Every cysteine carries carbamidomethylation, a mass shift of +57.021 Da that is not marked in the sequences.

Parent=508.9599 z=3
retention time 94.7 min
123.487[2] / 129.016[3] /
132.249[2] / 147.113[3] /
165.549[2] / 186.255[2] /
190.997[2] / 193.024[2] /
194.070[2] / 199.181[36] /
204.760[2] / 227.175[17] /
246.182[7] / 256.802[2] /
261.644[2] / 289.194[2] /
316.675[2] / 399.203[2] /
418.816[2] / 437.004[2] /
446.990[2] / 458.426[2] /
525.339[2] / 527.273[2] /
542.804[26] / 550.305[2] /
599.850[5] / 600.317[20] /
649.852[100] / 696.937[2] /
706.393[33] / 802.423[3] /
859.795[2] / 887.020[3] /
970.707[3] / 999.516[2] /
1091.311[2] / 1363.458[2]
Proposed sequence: LLVDVREPK[+100.0160]EVK (prob. 0.98)
Mods: succinylation on K9
Molecular formula: C68H117N17O22
Theoretical neutral mass: 1523.8559 Da
Precursor error: +1.3 ppm
Intensity explained: 78%
Backbone bonds with an ion: 6 of 11
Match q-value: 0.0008
Identified fragments: y1 (147.113), a2 (199.181), b2 (227.175), y2 (246.182), y8++ (542.804), y9++ (600.317), y10++ (649.852), y11++ (706.393)

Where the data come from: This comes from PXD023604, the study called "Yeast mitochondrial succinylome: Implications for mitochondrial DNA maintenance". Sample from Saccharomyces cerevisiae. The sample was digested using trypsin. Peptides were fragmented with HCD and the spectra were recorded on LTQ Orbitrap Elite.